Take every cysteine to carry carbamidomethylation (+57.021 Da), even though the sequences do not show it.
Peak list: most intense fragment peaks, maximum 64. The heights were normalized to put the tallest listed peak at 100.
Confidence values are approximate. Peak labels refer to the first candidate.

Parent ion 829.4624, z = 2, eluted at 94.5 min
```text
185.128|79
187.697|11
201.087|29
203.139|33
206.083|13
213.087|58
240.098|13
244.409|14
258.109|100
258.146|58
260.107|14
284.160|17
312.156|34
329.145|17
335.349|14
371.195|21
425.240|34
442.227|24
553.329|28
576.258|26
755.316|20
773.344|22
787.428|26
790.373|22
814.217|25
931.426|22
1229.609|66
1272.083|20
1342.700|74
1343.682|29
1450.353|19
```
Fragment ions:
- y2 +AL, 203.139
- b3 +GAE, 258.109
- b4 +L, 371.195
- b5 +A, 442.227
- b8 +NSF, 790.373
- b12, 1229.609
- b13 +I, 1342.700
- y2-H2O, 185.128
- b3-H2O, 240.098
- b8-NH3, 773.344
- PDV internal, 312.156
- PDVI internal, 425.240
Potential peptides:
  GAELANSFKPDVIIAL (prob. 90%)
PTMs: none; Chemical formula: C76H124N18O23; Explained intensity: 53%; Backbone bonds with an ion: 7 of 15; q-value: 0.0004; Neutral mass: 1656.910 Da; Residues whose order the peaks leave open: G1-E3, N6-F8, K9-V12, A15-L16

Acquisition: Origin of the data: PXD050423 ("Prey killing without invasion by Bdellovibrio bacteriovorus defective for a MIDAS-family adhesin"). Proteomics of empty E. coli prey bdelloplasts left after predation by a Bdellovibrio bacteriovorus mutant lacking the MIDAS adhesin gene bd0875. The aim was to show that predator proteins secreted during failed invasion remain in the dead prey. A single enriched sample was analysed. Conditions of this sample: organism: Escherichia coli prey with Bdellovibrio bacteriovorus predator; strain: B. bacteriovorus HD100 Δbd0875 on E. coli S17-1; material: empty bdelloplasts enriched by Percoll gradient; genotype: predator deletion of bd0875 (MIDAS adhesin). The proteins underwent trypsin digestion. Measured on Q Exactive (HCD).